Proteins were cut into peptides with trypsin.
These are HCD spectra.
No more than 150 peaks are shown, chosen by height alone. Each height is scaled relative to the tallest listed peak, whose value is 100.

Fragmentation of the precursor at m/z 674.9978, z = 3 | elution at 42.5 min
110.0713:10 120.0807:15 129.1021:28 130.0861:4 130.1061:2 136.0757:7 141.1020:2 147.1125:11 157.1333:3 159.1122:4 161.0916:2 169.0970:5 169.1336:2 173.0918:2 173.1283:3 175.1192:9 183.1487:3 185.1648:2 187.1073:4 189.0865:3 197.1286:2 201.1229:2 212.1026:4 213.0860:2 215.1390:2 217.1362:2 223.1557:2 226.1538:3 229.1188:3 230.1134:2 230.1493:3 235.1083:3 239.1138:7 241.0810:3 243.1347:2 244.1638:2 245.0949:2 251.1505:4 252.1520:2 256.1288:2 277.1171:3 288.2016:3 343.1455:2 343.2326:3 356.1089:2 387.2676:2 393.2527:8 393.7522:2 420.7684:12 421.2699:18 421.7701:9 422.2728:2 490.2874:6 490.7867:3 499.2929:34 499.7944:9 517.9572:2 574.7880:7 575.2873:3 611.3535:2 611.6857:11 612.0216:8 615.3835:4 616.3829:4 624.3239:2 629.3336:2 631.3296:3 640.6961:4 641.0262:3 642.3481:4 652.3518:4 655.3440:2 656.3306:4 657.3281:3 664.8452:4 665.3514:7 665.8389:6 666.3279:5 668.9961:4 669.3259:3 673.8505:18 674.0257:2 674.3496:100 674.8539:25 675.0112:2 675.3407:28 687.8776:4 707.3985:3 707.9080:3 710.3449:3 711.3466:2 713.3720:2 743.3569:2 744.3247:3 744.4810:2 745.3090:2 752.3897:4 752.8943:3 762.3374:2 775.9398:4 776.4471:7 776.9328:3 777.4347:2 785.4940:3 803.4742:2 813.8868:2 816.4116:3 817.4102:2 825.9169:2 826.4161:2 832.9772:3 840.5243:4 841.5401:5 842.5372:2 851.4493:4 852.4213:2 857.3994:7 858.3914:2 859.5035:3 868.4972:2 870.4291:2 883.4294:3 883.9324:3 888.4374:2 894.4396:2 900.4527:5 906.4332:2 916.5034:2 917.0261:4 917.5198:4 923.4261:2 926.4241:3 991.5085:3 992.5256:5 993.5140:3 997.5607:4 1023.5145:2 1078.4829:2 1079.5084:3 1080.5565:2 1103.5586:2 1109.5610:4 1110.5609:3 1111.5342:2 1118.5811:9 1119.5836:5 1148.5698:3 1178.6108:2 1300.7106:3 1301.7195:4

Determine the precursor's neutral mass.
From (m/z − 1.00728) × 3 we get 2021.972 Da.

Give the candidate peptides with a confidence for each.
QEDFELLC[+47.9847]PDGTRKPVK, 0.90

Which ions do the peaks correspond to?
120.0807 = F immonium, 129.1021 = y1-H2O, 130.0861 = y1-NH3, 130.1061 = y1-H2O iso1, 147.1125 = y1, 230.1134 = a2, 241.0810 = b2-NH3, 343.2326 = y3, 356.1089 = b3-NH3, 393.2527 = y7²⁺, 393.7522 = y7²⁺ iso1, 490.2874 = y9-H2O²⁺, 490.7867 = y9-H2O²⁺ iso1, 499.2929 = y9²⁺, 499.7944 = y9²⁺ iso1, 574.7880 = y10²⁺, 575.2873 = y10²⁺ iso1, 631.3296 = y11²⁺, 668.9961 = parent-H2O³⁺, 669.3259 = parent-H2O³⁺ iso1, 687.8776 = y12²⁺, 744.3247 = b6-H2O, 745.3090 = b6-NH3, 752.3897 = y13²⁺, 752.8943 = y13²⁺ iso1, 762.3374 = b6, 785.4940 = y7, 825.9169 = y14²⁺, 826.4161 = y14²⁺ iso1, 857.3994 = b7-H2O, 858.3914 = b7-NH3, 883.4294 = y15²⁺, 883.9324 = y15²⁺ iso1, 997.5607 = y9, 1148.5698 = y10